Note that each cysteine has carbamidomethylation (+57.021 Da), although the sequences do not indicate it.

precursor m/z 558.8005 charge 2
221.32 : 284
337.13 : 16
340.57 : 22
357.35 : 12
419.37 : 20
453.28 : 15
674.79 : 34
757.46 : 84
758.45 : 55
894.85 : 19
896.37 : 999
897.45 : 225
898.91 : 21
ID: YGDHTLRVR [weak]
Neutral mass: 1115.586 Da
Peak annotations: {"y(7)": 896.37, "b(2)": 221.32, "y(7)+i": 897.45}

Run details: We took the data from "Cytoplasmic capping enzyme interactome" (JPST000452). The sample material stems from Homo sapiens. Recorded for this sample: treatment: bait BirA-cytoplasmic capping enzyme fusion. Enzymatic digestion was performed using trypsin. Spectrometer: LTQ Orbitrap Elite. Fragment tolerance: 0.5 m/z.